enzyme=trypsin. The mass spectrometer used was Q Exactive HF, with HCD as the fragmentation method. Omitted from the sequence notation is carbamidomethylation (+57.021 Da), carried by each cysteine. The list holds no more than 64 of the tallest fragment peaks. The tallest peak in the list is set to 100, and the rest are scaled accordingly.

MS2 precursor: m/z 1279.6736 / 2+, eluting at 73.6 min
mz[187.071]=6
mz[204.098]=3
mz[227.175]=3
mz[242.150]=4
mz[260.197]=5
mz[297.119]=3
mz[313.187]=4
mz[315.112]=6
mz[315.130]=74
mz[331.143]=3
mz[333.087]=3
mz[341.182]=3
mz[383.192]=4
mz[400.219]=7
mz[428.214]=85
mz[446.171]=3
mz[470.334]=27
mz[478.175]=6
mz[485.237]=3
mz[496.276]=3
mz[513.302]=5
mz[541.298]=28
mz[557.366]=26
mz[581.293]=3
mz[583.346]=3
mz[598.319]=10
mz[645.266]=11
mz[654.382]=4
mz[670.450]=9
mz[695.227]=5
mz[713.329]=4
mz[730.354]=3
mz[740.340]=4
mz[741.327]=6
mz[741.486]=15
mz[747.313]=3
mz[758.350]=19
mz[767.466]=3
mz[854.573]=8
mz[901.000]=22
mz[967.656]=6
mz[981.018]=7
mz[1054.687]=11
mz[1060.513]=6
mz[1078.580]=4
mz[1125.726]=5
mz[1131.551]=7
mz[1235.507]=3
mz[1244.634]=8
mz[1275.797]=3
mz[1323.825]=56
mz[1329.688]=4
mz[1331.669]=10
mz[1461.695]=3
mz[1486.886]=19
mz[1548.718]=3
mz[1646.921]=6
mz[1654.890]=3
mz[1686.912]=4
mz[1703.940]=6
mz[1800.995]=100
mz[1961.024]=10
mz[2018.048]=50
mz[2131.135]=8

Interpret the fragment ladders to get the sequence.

Neutral mass 2557.333 Da (precursor m/z 1279.6736, 2+).

y-ion series, C-terminus onward, starting at 19.018 (water plus a proton):
y2 260.197: +241.179 = a gap that could be K + L/I
y4 470.334: +210.137 = a gap that could be L/I + P
y5 557.366: +87.032 = S
y6 670.450: +113.084 = L/I
y7 741.486: +71.036 = A
y8 854.573: +113.087 = L/I
y9 967.656: +113.083 = L/I
y10 1054.687: +87.031 = S
y11 1125.726: +71.039 = A
y13 1323.825: +198.099 = a gap that could be P + T
y14 1486.886: +163.061 = Y
y15 1646.921: +160.035 = C(+57.02)
y16 1703.940: +57.019 = G
y17 1800.995: +97.055 = P
y18 1961.024: +160.029 = C(+57.02)
y19 2018.048: +57.024 = G
y20 2131.135: +113.087 = L/I
Final y -> MH+: 427.20 = a stretch of undetermined residues

Starting from a proton (1.007), the b series reads from the N-terminus:
b? 187.071: +186.064 = a gap that could be W, or A + D, or E + G
b? 315.130: +128.059 = Q
b? 428.214: +113.084 = L/I
b? 541.298: +113.084 = L/I
b? 598.319: +57.021 = G
b? 758.350: +160.031 = C(+57.02)
b? 1235.507: +477.157 = a stretch of undetermined residues

These singly charged ions give only part of the sequence: [186.064]QLLGCPGCY[198.099]ASLLALS[210.137][241.179]. I and L are not distinguished.

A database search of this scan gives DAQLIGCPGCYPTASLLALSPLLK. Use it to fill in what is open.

- DA: calculated 186.064, observed 186.064
- PT: calculated 198.100, observed 198.099
- PL: calculated 210.137, observed 210.137
- LK: calculated 241.179, observed 241.179
Calculated mass 2557.328 Da; observed 2557.333 Da.

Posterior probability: 99%
Fragment matches: y_2 +LK at 260.20, y_4 +PL at 470.33, y_5 +S at 557.37, y_6 +L at 670.45, y_7 +A at 741.49, y_8 +L at 854.57, y_9 +L at 967.66, y_10 +S at 1054.69, y_11 +A at 1125.73, y_13 +PT at 1323.83, y_14 +Y at 1486.89, y_15 +C at 1646.92, y_16 +G at 1703.94, y_17 +P at 1801.00, y_17^2 at 901.00, y_18 +C at 1961.02, y_18^2 at 981.02, y_19 +G at 2018.05, y_20 +I at 2131.14, b_2 +DA at 187.07, b_3 +Q at 315.13, b_4 +L at 428.21, b_5 +I at 541.30, b_6 +G at 598.32, b_7 +C at 758.35, b_11 at 1235.51, y_16-NH3 at 1686.91, b_3-H2O at 297.12, b_6-NH3 at 581.29, b_7-H2O at 740.34, b_7-NH3 at 741.33, a_4 at 400.22, a_5 at 513.30, a_7 at 730.35, int LI at 227.18, int QL at 242.15, int AQL at 313.19, int GCP at 315.11, int IGC at 331.14, int PGCY at 478.18, int PTASLL at 583.35